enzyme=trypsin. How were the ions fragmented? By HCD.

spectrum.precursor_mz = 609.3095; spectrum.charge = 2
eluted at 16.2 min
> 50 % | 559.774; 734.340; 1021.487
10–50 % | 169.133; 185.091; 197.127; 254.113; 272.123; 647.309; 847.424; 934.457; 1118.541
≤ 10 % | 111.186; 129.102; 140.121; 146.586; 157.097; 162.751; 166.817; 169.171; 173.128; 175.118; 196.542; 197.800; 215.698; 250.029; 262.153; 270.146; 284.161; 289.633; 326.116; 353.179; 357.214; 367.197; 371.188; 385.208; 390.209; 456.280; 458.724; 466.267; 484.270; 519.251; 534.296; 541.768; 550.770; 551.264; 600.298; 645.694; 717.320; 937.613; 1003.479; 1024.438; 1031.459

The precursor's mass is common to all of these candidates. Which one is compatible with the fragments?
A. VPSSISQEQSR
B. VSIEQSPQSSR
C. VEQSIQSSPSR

A = VPSSISQEQSR. Compare the matched b and y ions: 15 for A, 4 for B and 4 for C.

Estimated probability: 0.99
Assignments: {"175.118": "y1 +R", "262.153": "y2 +S", "390.209": "y3 +Q", "519.251": "y4 +E", "647.309": "y5 +Q", "734.340": "y6 +S", "847.424": "y7 +I", "934.457": "y8 +S", "1021.487": "y9 +S", "1118.541": "y10 +P", "559.774": "y10 2+", "197.127": "b2 +VP", "284.161": "b3 +S", "371.188": "b4 +S", "484.270": "b5 +I", "717.320": "y6-NH3", "458.724": "y8-H2O 2+", "1003.479": "y9-H2O", "550.770": "y10-H2O 2+", "551.264": "y10-NH3 2+", "353.179": "b4-H2O", "466.267": "b5-H2O", "169.133": "a2", "456.280": "a5", "600.298": "parent-H2O 2+", "157.097": "PS-CO internal", "185.091": "PS internal", "254.113": "PSS-H2O internal", "272.123": "PSS internal", "385.208": "PSSI internal"}